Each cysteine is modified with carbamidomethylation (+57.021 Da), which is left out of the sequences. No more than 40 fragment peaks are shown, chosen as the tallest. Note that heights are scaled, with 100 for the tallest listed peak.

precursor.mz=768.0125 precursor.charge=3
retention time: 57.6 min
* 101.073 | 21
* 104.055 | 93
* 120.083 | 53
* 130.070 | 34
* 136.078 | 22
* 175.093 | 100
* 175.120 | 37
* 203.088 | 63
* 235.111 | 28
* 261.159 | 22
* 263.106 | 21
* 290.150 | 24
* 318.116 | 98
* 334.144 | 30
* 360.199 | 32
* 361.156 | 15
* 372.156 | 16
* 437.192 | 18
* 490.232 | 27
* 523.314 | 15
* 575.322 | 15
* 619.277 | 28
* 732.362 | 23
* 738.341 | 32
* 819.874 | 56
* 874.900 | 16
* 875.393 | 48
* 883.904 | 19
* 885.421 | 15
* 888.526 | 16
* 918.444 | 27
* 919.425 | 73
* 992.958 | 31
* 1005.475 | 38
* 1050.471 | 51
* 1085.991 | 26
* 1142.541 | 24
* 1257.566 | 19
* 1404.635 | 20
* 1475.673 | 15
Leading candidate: MADFAQYAFDHSWIEAEDR (almost certain, 99%)
Calculated monoisotopic mass: 2300.9797 Da; Explained intensity: 85%; Cleavages seen: 17 of 18; Measured neutral mass: 2301.016 Da; Stretches of unproven order: A16-E17
Peak labels:
* 101.073 | 21 "imm(Q)"
* 104.055 | 93 "imm(M)"
* 120.083 | 53 "imm(F)"
* 130.070 | 34 "unknown"
* 136.078 | 22 "imm(Y)"
* 175.093 | 100 "a2"
* 175.120 | 37 "y1"
* 203.088 | 63 "b2"
* 235.111 | 28 "int(YA)"
* 261.159 | 22 "unknown"
* 263.106 | 21 "int(DF)"
* 290.150 | 24 "y2"
* 318.116 | 98 "b3"
* 334.144 | 30 "int(ADF)"
* 360.199 | 32 "unknown"
* 361.156 | 15 "unknown"
* 372.156 | 16 "unknown"
* 437.192 | 18 "unknown"
* 490.232 | 27 "y4"
* 523.314 | 15 "unknown"
* 575.322 | 15 "unknown"
* 619.277 | 28 "y5"
* 732.362 | 23 "y6"
* 738.341 | 32 "y12 2+"
* 819.874 | 56 "y13 2+"
* 874.900 | 16 "y14-H2O 2+"
* 875.393 | 48 "y14-NH3 2+"
* 883.904 | 19 "y14 2+"
* 885.421 | 15 "unknown"
* 888.526 | 16 "unknown"
* 918.444 | 27 "y7"
* 919.425 | 73 "y15 2+"
* 992.958 | 31 "y16 2+"
* 1005.475 | 38 "y8"
* 1050.471 | 51 "y17 2+"
* 1085.991 | 26 "y18 2+"
* 1142.541 | 24 "y9"
* 1257.566 | 19 "y10"
* 1404.635 | 20 "y11"
* 1475.673 | 15 "y12"

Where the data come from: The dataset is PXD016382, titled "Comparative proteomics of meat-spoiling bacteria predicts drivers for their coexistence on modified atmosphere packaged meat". Peptides were produced with trypsin as the protease. Spectra were recorded on Q Exactive HF-X using HCD fragmentation.